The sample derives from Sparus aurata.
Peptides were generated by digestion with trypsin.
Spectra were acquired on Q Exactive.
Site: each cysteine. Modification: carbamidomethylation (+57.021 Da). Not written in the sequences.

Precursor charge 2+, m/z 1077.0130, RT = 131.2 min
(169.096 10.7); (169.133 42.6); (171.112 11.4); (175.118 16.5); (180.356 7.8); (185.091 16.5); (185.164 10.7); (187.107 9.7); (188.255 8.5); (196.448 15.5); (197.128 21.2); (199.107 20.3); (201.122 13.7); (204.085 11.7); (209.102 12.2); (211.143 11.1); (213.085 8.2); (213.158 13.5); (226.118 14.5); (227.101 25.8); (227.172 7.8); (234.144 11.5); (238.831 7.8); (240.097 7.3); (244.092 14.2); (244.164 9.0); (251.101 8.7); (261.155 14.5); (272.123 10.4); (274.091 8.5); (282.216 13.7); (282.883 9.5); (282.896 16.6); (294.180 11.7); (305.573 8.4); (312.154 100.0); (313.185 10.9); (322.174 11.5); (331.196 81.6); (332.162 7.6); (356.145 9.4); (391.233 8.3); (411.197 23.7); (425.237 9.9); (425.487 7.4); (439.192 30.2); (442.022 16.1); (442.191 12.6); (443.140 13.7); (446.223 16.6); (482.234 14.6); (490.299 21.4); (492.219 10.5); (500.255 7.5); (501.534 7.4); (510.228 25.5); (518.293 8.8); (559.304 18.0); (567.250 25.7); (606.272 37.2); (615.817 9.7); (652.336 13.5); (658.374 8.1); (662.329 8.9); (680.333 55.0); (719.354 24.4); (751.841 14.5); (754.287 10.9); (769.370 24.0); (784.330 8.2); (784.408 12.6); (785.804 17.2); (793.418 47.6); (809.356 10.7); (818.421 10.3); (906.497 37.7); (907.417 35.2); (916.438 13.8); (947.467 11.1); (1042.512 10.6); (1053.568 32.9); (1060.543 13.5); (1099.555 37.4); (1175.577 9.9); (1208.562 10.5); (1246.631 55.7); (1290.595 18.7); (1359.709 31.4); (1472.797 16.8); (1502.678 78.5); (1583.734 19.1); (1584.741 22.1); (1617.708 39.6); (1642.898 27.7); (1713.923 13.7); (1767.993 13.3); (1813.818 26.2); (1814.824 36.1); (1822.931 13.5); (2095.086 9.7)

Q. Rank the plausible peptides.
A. EPLPVDPDDDIEVLTEDGGK
Certainty: very high, 99%
Close rivals: none

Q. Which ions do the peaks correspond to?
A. PVD internal at 312.154 | y14+ at 1502.678 | y15+ at 1617.708 | y6+ at 606.272 | y17+ 13C at 1814.824 | y17++ at 907.417 | y17+ at 1813.818 | b2+ at 227.101 | y7+ at 719.354 | a2+ at 199.107 | y12+ at 1290.595 | y14++ at 751.841 | y3+ at 261.155 | DPDD internal at 443.140 | y10+ at 1060.543 | b3-H2O+ at 322.174 | y9+ at 947.467 | y15++ at 809.356 | y8+ at 818.421 | LPVD internal at 425.237 | y11+ at 1175.577 | y2-NH3+ at 187.107 | b5-H2O+ at 518.293

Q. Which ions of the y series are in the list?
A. y3, y6, y7, y8, y9, y10, y11, y12, y14, y15 and y17.